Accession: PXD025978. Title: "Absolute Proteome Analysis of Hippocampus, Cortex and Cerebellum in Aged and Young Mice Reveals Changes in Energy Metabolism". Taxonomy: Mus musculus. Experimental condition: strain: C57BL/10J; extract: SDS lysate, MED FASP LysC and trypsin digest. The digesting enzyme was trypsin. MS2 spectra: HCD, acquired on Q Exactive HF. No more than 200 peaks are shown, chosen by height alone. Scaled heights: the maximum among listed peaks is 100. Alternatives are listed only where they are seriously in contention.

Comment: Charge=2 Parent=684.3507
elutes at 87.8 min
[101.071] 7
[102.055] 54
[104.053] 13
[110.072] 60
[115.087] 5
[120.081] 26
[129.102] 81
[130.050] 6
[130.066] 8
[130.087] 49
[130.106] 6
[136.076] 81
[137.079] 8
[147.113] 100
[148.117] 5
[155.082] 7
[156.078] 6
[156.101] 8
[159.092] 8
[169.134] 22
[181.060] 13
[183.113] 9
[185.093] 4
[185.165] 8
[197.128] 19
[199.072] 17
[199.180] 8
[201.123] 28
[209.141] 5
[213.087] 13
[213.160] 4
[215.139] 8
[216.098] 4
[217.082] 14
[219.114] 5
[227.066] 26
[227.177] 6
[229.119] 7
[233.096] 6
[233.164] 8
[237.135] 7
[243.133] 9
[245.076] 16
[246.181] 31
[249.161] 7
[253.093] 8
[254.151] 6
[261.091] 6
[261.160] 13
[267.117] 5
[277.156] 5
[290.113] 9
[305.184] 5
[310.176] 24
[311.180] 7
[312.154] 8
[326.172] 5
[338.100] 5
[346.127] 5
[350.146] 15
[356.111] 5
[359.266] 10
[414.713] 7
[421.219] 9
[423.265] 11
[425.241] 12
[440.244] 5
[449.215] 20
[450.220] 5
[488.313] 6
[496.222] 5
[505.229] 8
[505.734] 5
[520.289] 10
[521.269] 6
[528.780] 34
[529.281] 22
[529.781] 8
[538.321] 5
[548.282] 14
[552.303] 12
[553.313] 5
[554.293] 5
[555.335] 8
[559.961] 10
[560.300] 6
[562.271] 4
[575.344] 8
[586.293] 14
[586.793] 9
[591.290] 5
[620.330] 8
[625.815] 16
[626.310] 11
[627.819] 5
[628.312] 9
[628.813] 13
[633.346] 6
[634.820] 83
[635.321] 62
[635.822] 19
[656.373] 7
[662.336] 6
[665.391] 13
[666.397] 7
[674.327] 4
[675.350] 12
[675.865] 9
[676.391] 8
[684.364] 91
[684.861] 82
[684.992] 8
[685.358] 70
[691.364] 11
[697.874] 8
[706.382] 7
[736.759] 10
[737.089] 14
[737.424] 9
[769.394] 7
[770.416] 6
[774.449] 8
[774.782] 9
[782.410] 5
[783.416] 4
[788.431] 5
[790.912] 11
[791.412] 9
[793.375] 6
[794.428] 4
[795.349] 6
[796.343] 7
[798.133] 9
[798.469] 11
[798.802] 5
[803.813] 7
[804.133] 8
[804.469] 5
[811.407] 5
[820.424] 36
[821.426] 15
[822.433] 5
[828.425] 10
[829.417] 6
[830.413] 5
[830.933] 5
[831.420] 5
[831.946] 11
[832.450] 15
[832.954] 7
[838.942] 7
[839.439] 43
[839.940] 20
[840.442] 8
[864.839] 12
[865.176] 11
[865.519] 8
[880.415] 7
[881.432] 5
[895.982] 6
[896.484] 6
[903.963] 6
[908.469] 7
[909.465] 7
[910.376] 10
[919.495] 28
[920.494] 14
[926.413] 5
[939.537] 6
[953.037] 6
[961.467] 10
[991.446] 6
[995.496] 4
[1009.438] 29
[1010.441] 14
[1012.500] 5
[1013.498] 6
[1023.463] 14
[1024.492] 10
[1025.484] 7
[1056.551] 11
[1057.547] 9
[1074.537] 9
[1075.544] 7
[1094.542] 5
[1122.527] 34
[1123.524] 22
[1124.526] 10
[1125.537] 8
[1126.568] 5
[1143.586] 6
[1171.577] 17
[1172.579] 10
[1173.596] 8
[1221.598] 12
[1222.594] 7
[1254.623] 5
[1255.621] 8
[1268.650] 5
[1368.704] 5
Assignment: VPDHVNMSELVK 0.90
PTMs: none
Chemical formula: C59H98N16O19S
Mass error: -3.4 ppm
Bond coverage: 11 of 11
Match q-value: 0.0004
From protein: Microtubule-associated protein 1 light chain 3 alpha (Map1lc3a, Q91VR7)
Organism: Mus musculus
Measured neutral mass: 1366.687 Da
Residues the ladder does not order: none
Matched peaks: 102.055 is imm(E); 104.053 is imm(M); 110.072 is imm(H); 129.102 is y1-18; 130.087 is y1-17; 147.113 is y1; 148.117 is y1+i; 169.134 is a2; 185.093 is internal PD-28; 185.165 is internal LV-28; 197.128 is b2; 199.072 is internal SE-18; 209.141 is internal HV-28; 213.087 is internal PD; 213.160 is internal LV; 215.139 is internal EL-28; 217.082 is internal SE; 237.135 is internal HV; 243.133 is internal EL; 246.181 is y2; 253.093 is internal DH; 312.154 is b3; 350.146 is internal PDH; 359.266 is y3; 421.219 is a4; 449.215 is b4; 450.220 is b4+i; 488.313 is y4; 496.222 is b9-18(2+); 505.229 is b9(2+); 505.734 is b9(2+)+i; 520.289 is a5; 528.780 is y9(2+); 529.281 is y9(2+)+i; 529.781 is y9(2+)+2i; 548.282 is b5; 575.344 is y5; 586.293 is y10(2+); 586.793 is y10(2+)+i; 625.815 is y11-18(2+); 634.820 is y11(2+); 635.321 is y11(2+)+i; 635.822 is y11(2+)+2i; 675.350 is precursor-18(2+); 706.382 is y6; 820.424 is y7; 821.426 is y7+i; 822.433 is y7+2i; 919.495 is y8; 920.494 is y8+i; 1009.438 is b9; 1010.441 is b9+i; 1056.551 is y9; 1057.547 is y9+i; 1122.527 is b10; 1123.524 is b10+i; 1124.526 is b10+2i; 1125.537 is b10+3i; 1171.577 is y10; 1172.579 is y10+i; 1221.598 is b11; 1222.594 is b11+i